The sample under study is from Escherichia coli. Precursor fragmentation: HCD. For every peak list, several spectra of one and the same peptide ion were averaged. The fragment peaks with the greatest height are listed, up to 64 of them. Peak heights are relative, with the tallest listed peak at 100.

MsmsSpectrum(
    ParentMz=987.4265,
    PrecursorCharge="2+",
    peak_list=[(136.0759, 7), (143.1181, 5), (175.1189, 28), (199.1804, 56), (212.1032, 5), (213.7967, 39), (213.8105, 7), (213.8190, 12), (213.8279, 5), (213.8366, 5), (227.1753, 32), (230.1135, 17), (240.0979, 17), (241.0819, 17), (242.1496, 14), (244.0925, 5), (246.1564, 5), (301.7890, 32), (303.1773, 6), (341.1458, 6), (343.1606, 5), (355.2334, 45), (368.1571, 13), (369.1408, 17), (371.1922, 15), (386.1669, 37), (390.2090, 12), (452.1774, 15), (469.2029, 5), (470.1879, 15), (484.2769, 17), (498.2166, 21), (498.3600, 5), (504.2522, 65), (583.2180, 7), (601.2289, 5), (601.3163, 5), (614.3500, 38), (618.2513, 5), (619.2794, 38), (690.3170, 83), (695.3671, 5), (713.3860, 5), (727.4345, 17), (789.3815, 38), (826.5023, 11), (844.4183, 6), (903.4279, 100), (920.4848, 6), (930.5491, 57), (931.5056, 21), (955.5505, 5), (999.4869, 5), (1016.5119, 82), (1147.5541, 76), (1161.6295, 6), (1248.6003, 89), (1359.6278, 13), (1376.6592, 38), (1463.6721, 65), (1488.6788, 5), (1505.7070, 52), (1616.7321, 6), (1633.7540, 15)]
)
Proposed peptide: M[Oxidation]IQEQT[Phospho]MLNVADNSGAR, 65%; or MIQEQT[Phospho]M[Oxidation]LNVADNSGAR, 30%
The fragments leave the site open.
Annotation, assuming the first:
  903.4279 y9+
  690.3170 y7+
  1016.5119 y10+
  1147.5541 y11+
  504.2522 y5+
  789.3815 y8+
  619.2794 y6+
  386.1669 int. QEQ
  175.1189 y1+
  371.1922 int. IQE
  368.1571 int. QEQ-H2O
  390.2090 y4+
  303.1773 y3+
  246.1564 y2+
  999.4869 y10-NH3+